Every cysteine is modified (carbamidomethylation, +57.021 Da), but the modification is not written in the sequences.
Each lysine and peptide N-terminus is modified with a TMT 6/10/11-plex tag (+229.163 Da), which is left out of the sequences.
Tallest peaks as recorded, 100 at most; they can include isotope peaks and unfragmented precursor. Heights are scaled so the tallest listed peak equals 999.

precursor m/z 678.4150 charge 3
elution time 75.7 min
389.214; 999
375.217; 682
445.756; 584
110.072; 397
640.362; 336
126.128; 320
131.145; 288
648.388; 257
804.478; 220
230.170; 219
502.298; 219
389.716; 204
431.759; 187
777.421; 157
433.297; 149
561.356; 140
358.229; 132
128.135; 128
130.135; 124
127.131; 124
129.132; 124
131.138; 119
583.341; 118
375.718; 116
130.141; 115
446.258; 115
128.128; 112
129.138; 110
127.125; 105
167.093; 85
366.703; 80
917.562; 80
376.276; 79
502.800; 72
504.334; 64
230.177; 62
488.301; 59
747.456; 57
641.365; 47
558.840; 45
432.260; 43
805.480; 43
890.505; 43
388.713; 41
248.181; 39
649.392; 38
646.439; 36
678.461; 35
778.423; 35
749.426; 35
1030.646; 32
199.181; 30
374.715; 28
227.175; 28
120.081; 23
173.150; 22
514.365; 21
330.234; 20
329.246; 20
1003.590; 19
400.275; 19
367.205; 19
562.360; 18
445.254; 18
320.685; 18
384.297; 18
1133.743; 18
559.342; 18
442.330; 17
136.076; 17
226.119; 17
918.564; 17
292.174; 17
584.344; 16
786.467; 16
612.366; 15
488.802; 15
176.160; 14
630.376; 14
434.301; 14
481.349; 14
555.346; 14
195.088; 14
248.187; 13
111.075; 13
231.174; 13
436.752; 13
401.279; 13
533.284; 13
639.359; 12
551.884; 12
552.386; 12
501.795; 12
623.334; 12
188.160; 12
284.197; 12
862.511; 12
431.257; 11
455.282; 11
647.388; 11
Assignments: y1+ +K = 376.276 | y2+ +G = 433.297 | y3+ +A = 504.334 | y4+ +G = 561.356 | y5+ +S = 648.388 | y6+ +V = 747.456 | y7+ +G = 804.478 | y8+ +I = 917.562 | y9+ +L = 1030.646 | y15+++ = 559.342 | b1+ +Q = 358.229 | b2+ +P = 455.282 | b3+ +Q = 583.341 | b4+ +G = 640.362 | b5+ +H = 777.421 | b5++ = 389.214 | b6+ +L = 890.505 | b6++ = 445.756 | b7+ +L = 1003.590 | b7++ = 502.298 | b8++ +L = 558.840 | y5-H2O+ = 630.376 | y7-H2O+ = 786.467 | b4-NH3+ = 623.334 | b6-H2O++ = 436.752 | a1+ = 330.234 | a3+ = 555.346 | a4+ = 612.366 | a5+ = 749.426 | a6+ = 862.511 | internal GH-CO = 167.093 | internal GH = 195.088 | internal LL-CO = 199.181 | internal PQ = 226.119 | internal LL = 227.175 | internal LIG = 284.197 | internal PQGHL = 533.284 | H immonium = 110.072 | tag ion = 230.170 | reporter = 126.128 | reporter = 127.125 | reporter = 127.131 | reporter = 128.128 | reporter = 128.135 | reporter = 129.132 | reporter = 129.138 | reporter = 130.135 | reporter = 130.141 | reporter = 131.138 | reporter = 131.145 | H immonium iso1 = 111.075 | tag ion iso1 = 231.174 | b5++ iso1 = 389.716 | y2+ iso1 = 434.301 | b6++ iso1 = 446.258 | b7++ iso1 = 502.800 | y4+ iso1 = 562.360 | b3+ iso1 = 584.344 | b4+ iso1 = 641.365 | y5+ iso1 = 649.392 | b5+ iso1 = 778.423 | y7+ iso1 = 805.480 | y8+ iso1 = 918.564
Candidate peptides:
1. QPQGHLLLIGVSGAGK, probability 0.99
Mods: only the fixed ones | Formula: C86[13C]8H159N23[15N]2O24 | Calculated mass: 2032.2199 Da | From protein: Cytoplasmic dynein 1 heavy chain 1 (DYNC1H1, Q14204) | Protein's organism: Homo sapiens | Measured neutral mass: 2032.223 Da | Order not fixed by the main ion series: none

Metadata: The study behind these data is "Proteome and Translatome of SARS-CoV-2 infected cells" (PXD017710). The specimen is from Homo sapiens. The sample: run type: fraction series; material: cells; fraction: 8. Enzymatic digestion was performed using trypsin. The peptide ions were fragmented by HCD; the mass spectrometer was Q Exactive HF.